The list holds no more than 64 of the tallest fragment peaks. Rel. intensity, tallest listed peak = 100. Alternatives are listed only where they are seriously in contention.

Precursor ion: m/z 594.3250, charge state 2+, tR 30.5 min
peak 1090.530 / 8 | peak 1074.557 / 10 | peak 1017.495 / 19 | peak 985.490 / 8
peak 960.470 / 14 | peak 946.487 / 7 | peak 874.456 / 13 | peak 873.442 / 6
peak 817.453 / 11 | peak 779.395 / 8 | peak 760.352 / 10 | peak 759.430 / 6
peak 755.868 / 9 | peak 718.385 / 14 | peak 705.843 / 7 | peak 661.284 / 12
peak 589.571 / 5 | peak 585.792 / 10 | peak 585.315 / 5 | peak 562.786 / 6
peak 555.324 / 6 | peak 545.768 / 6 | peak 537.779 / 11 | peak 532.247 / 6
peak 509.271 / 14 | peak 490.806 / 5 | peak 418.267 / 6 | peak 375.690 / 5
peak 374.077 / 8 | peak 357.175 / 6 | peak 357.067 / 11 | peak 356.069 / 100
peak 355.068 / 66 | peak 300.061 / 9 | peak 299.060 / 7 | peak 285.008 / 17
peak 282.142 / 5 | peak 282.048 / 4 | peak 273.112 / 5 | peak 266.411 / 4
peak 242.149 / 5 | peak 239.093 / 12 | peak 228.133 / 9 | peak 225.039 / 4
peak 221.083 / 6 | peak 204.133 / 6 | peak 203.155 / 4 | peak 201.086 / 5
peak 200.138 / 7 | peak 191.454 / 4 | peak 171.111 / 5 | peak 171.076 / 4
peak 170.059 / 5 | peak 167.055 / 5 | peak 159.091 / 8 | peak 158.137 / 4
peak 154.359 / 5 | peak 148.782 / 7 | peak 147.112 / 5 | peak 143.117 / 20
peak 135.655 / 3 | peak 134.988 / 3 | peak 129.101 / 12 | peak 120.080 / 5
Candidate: LGAEVYH[Carbamidomethyl]TLK
Confidence: tentative
Peak assignments: 129.101 is y1-H2O, 143.117 is a2, 147.112 is y1, 171.111 is b2, 242.149 is b3, 509.271 is y8^2, 537.779 is y9^2, 555.324 is y4, 585.315 is precursor-H2O^2, 718.385 is y5, 817.453 is y6, 946.487 is y7, 1074.557 is y9

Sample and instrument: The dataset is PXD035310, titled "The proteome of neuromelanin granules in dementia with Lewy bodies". Material from Homo sapiens was analysed. Proteins were subjected to digestion with trypsin. Measured on Orbitrap Fusion Lumos (HCD).